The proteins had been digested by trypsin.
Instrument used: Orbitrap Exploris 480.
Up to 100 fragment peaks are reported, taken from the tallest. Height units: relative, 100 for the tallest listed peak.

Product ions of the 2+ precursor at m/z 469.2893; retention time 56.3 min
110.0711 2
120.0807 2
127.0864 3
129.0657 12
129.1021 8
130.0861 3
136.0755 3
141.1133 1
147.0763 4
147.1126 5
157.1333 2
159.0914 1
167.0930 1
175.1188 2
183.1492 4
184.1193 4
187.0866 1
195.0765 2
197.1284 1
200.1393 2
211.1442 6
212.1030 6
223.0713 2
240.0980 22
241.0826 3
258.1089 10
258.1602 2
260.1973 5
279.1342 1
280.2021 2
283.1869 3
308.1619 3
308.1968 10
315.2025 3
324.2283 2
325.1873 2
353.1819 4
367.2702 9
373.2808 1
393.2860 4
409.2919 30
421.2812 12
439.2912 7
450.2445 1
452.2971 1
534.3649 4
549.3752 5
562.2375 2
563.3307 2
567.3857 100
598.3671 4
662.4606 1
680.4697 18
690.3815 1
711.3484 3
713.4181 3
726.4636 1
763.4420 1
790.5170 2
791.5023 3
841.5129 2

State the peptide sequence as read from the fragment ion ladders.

The precursor sits at m/z 469.2893 with charge 2+, so the neutral mass is 936.564 Da.

y ions read from the C-terminal end; the starting point is water plus a proton (19.018):
y1 147.1126: +128.0948 = K
y2 260.1973: +113.0847 = L/I
y3 373.2808: +113.0835 = L/I
y5 567.3857: +194.1049 = perhaps P + P
y6 680.4697: +113.0840 = L/I
Mass difference, last y ion to MH+: 257.10 = a gap, perhaps A + W, or C(+57.02) + P, or E + Q

Partial sequence: [257.10]L[194.1049]LLK. Mass does not tell L from I, so L stands for either.

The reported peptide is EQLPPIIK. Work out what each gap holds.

257.10 = EQ (calculated 257.101)
194.1049 = PP (calculated 194.106)
Total: 936.564 Da calculated, 936.564 Da from the precursor.

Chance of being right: 99%
Fragment assignments: y1 at 147.1126, y2 at 260.1973, y3 at 373.2808, y5 at 567.3857, y6 at 680.4697, b2 at 258.1089, y1-H2O at 129.1021, y1-NH3 at 130.0861, y7-NH3 at 791.5023, b2-H2O at 240.0980, b2-NH3 at 241.0826, b3-H2O at 353.1819, internal LP-CO at 183.1492, internal LP at 211.1442, internal LPP at 308.1968, internal PII at 324.2283, internal LPPI at 421.2812